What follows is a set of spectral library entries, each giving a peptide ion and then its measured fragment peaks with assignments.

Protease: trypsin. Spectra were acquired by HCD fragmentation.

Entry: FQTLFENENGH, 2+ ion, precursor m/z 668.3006
[120.081, 100] = imm. F
[110.072, 30] = imm. H
[165.102, 24]
[156.077, 22] = y1
[129.102, 14]
[276.135, 10] = b2
[175.119, 8]
[136.076, 7]
[262.151, 7]
[187.144, 7] = TL-CO internal
[213.100, 7] = y2
[101.071, 7] = imm. Q
[259.110, 6] = b2-NH3
[127.087, 6]
[102.055, 6] = imm. E
[359.170, 5] = b3-H2O
[327.141, 5] = y3
[103.054, 5]
[244.093, 4] = EN internal
[242.081, 4]
[158.093, 3]
[212.103, 3]
[277.118, 3] = FE internal
[310.114, 3] = y3-NH3
[215.139, 3] = TL internal
[195.088, 3] = y2-H2O
[147.113, 3]
[377.181, 3] = b3
[169.133, 3]
[186.090, 3]
[104.053, 3]
[112.087, 3]
[401.148, 2]
[115.087, 2]
[292.140, 2]
[167.093, 2]
[129.066, 2]
[226.120, 2]
[130.086, 2]
[131.050, 2]
Confidence in the match: 98%